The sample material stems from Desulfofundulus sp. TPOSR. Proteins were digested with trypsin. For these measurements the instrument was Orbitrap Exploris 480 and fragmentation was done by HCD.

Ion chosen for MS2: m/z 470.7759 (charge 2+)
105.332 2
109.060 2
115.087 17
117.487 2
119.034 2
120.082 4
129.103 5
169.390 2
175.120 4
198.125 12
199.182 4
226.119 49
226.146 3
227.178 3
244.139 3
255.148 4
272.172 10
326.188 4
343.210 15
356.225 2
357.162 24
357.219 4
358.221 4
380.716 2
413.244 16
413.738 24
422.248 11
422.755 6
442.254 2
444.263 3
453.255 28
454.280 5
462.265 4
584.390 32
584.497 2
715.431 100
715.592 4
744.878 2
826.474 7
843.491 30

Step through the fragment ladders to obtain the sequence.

The precursor sits at m/z 470.7759 with charge 2+, so the neutral mass is 939.537 Da.

y series, read from the C-terminus, starting from water plus a proton (19.018):
y1 175.120: +156.102 = R
y2 272.172: +97.052 = P
y3 343.210: +71.038 = A
y5 584.390: +241.180 = a gap that fits K + L/I (order open)
y6 715.431: +131.041 = M
y7 843.491: +128.060 = Q
MH+ minus the last y ion: 97.05 = P

b series, N-terminal residue first, counted from a proton (1.007):
b2 226.119: +225.112 = a gap that fits P + Q (order open)
b3 357.162: +131.043 = M

Sequence with mass gaps: PQM{241.180}APR.

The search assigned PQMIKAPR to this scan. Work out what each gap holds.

IK accounts for the 241.180 gap (calc. 241.179).
The whole peptide comes to 939.532 Da, against 939.537 measured.

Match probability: 0.99
Labelled peaks: 715.431: y6 | 226.119: b2 | 584.390: y5 | 843.491: y7 | 413.738: y7-17^2 | 357.162: b3 | 343.210: y3 | 198.125: a2 | 422.248: y7^2 | 272.172: y2 | 454.280: y4-17 | 255.148: y2-17 | 175.120: y1 | 358.221: y6^2 | 462.265: parent-17^2 | 444.263: int(MIKA)